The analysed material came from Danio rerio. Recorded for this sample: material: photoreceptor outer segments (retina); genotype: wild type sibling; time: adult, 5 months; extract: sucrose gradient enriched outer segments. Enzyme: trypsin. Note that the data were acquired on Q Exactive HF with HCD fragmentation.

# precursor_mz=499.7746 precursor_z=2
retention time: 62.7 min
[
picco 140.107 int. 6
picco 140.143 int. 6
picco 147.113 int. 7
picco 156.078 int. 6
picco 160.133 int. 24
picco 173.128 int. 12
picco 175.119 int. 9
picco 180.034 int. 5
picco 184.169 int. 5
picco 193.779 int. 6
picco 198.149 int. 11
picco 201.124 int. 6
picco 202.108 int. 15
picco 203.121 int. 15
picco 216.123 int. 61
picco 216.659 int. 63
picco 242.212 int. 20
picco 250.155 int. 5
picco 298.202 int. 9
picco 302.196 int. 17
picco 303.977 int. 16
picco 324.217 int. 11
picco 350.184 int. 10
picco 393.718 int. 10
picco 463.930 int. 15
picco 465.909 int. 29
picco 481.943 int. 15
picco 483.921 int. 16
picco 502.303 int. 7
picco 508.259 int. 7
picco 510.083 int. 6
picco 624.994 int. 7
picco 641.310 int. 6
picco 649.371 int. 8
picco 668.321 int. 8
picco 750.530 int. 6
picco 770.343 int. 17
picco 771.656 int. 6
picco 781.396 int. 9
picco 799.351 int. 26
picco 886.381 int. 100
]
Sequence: (+42.01)-GLHFGNLAK
Posterior probability: 90%
Mods: acetylation on the N-terminus; Molecular formula: C46H71N13O12; Theoretical neutral mass: 997.5345 Da; Protein's organism: Danio rerio
Peaks accounted for: 147.113: y1; 201.124: y2-NH3; 350.184: b3; 393.718: y7++; 502.303: y5; 649.371: y6; 668.321: b6; 781.396: b7